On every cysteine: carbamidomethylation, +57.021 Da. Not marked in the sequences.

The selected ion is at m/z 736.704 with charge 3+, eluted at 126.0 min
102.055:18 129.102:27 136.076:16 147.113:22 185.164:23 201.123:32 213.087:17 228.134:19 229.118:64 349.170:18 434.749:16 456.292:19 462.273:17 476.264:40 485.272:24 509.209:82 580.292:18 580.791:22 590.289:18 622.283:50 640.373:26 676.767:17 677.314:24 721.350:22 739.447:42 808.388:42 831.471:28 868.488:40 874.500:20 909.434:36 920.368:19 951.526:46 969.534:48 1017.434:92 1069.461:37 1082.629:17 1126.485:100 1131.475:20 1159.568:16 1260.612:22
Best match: VRSLPSVETLGCTSVICSDK
How sure: very strong, 99%
Also possible: -
Chemical formula: C91H158N26O33S2
Calculated monoisotopic mass: 2207.0926 Da
Bond coverage: 14 of 19
Precursor neutral mass: 2207.090 Da
Specificity: one end was not made by the enzyme
Order taken from the database: V1-L4, P5-S6, S18-D19
Fragment matches: y10 1126.485, y4 509.209, int VE 229.118, y5 622.283, b9 969.534, b9-H2O 951.526, b7 739.447, y7 808.388, b9-H2O^2 476.264, b8 868.488, y9 1069.461, y8 909.434, int SL 201.123, y1-H2O 129.102, b6 640.373, b9^2 485.272, y6 721.350, y1 147.113, b4 456.292, y3 349.170, imm(E) 102.055, b10 1082.629, b8^2 434.749

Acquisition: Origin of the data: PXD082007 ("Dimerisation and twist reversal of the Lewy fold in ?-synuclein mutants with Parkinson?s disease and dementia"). Species of origin: Homo sapiens. Experimental condition: material: brain; extract: sarkosyl-insoluble fraction; method: label-free LC-MS/MS, Q Exactive Plus. Cleavage enzyme: trypsin. Dissociation method: HCD.